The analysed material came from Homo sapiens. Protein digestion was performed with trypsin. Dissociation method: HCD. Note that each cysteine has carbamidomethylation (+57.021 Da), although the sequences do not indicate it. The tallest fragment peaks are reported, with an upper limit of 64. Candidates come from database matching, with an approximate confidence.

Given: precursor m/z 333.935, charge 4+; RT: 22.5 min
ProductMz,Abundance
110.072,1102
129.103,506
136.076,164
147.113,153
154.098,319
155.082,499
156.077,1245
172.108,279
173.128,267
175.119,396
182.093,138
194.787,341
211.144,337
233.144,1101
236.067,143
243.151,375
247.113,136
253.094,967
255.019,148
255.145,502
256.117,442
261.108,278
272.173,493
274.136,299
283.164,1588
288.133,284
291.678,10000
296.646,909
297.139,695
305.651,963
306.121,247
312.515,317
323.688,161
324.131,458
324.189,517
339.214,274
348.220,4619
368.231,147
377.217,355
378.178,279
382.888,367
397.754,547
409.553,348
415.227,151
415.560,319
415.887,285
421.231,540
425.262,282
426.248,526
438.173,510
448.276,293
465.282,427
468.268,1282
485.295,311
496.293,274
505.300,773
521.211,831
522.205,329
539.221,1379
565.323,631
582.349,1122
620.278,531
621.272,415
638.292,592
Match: ADHNTVLPGRPR
Estimated confidence: confident
Modifications: none | Protein match: BMP-2-inducible protein kinase (BMP2K, Q9NSY1) | Neutral mass: 1331.711 Da | Order taken from the database: G9-R10
Ion assignments:
m/z 110.072: immonium H
m/z 155.082: internal-PG
m/z 175.119: y1
m/z 194.787: y5+++
m/z 211.144: internal-LP
m/z 243.151: y4++
m/z 253.094: internal-DH
m/z 255.145: y2-NH3
m/z 261.108: b5-H2O++
m/z 272.173: y2
m/z 283.164: y5-NH3++
m/z 291.678: y5++
m/z 306.121: b3-H2O
m/z 324.131: b3
m/z 348.220: y6++
m/z 382.888: y10+++
m/z 397.754: y7++
m/z 421.231: y11+++
m/z 438.173: b4
m/z 448.276: y8++
m/z 468.268: y4-NH3
m/z 485.295: y4
m/z 496.293: y9-H2O++
m/z 505.300: y9++
m/z 521.211: b5-H2O
m/z 539.221: b5
m/z 565.323: y5-NH3
m/z 582.349: y5
m/z 620.278: b6-H2O
m/z 638.292: b6